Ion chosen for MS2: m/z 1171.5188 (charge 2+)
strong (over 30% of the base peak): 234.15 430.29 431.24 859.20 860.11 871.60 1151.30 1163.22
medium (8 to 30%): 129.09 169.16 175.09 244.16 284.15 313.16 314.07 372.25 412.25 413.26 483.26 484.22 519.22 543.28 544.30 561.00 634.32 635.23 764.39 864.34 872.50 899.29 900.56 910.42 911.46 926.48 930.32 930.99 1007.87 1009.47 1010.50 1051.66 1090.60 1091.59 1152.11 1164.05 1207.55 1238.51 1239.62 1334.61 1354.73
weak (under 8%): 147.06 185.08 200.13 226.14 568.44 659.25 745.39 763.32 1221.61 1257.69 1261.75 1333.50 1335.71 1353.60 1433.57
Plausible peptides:
  KGGEFDEFVNDDTDDDLPVSK, 99%
Mods: none; Error: -0.1 ppm; Matched intensity: 35%; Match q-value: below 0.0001; From protein: RNA polymerase-associated protein CTR9 homolog (Ctr9, Q62018); Neutral mass: 2341.023 Da; Order taken from the database: K1-E4, N10-D11, T13-D16, P18-V19
Matched peaks: y4 = 430.29, y4 M+1 = 431.24, y2 = 234.15, y5 = 543.28, y1-H2O = 129.09, y4-H2O = 412.25, b6 = 634.32, b16++ = 900.56, b9 = 1009.47, b8 = 910.42, b11 = 1238.51, b2-NH3 = 169.16, b5 = 519.22, y5 M+1 = 544.30, b4 = 372.25, y12 = 1333.50, y1 = 147.06, b7 = 763.32, b11-NH3 = 1221.61, b3-NH3 = 226.14, b12 = 1353.60, b7-H2O = 745.39

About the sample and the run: Sample: Mus musculus. Sample details: strain: TX1072 female embryonic stem cell line or derived clone; material: embryonic stem cell nuclear extract; extract: anti-FLAG immunoprecipitation, on-bead digest. The protease used was trypsin. The mass spectrometer used was Orbitrap Fusion, with HCD as the fragmentation method. Fragment masses are of low resolution, good to about 0.5 m/z.